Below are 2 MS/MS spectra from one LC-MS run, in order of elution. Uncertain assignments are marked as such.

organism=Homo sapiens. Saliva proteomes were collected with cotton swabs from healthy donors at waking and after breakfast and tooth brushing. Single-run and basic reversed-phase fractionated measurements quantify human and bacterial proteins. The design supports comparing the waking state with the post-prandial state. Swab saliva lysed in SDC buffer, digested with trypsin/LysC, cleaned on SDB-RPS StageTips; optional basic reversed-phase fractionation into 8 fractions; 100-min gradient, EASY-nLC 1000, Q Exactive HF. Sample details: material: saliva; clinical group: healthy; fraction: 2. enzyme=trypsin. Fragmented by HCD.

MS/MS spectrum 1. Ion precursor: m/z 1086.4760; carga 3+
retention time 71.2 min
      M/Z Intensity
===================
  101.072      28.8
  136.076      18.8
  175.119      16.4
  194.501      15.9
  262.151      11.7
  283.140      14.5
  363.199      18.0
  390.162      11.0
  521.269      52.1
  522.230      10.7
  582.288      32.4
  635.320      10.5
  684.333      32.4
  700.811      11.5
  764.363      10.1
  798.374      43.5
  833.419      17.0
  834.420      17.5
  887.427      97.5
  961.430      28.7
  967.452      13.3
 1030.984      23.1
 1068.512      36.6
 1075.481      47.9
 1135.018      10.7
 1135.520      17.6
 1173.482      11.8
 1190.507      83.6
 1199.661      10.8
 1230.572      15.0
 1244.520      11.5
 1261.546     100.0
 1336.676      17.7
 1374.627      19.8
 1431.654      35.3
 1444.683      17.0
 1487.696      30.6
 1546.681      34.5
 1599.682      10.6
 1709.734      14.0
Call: SSQSSTLSHSNRGSMYDGLADNYNYGTTSR as its M+1 isotope
Certainty: about even
Also possible: SSQSSTLSHSN(deam)RGSMYDGLADNYNYGTTSR (less likely); SSQSSTLSHSNR(cit)GSMYDGLADNYNYGTTSR (less likely)
Fragment annotation for the leading candidate:
  101.072 immonium Q
  136.076 immonium Y
  175.119 y1
  262.151 y2
  363.199 y3
  390.162 b4
  521.269 y5
  684.333 y6
  798.374 y7
  961.430 y8
  1075.481 y9
  1173.482 y10-NH3
  1190.507 y10
  1244.520 y11-NH3
  1261.546 y11
  1374.627 y12
  1431.654 y13
  1546.681 y14
  1709.734 y15

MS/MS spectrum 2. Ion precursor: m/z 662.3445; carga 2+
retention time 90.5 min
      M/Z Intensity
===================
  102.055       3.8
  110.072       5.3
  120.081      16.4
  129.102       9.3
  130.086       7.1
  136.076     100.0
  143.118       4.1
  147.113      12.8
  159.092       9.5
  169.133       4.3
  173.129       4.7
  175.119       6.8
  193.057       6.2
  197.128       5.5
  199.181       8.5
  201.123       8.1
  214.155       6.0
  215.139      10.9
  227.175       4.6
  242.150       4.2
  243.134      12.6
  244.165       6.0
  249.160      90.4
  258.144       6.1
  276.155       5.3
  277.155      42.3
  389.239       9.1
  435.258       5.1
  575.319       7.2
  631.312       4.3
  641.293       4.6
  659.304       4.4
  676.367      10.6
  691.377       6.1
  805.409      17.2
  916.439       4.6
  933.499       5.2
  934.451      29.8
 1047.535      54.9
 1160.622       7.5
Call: YLLQ(deam)ETWLEK
Certainty: almost certain
Also possible: n/a
PTMs: deamidation on Q4
Molecular formula: C63H94N12O19
Explained intensity: 81%
Order not fixed by the main ion series: none
Fragment annotation:
  102.055 immonium E
  129.102 y1-H2O
  130.086 y1-NH3
  136.076 immonium Y
  147.113 y1
  159.092 immonium W
  199.181 internal LL-CO
  215.139 internal LQ(deam)-CO
  227.175 internal LL
  243.134 internal LQ(deam)
  249.160 a2
  258.144 y2-H2O
  276.155 y2
  277.155 b2
  389.239 y3
  575.319 y4
  676.367 y5
  805.409 y6
  916.439 y7-H2O
  934.451 y7
  1047.535 y8
  1160.622 y9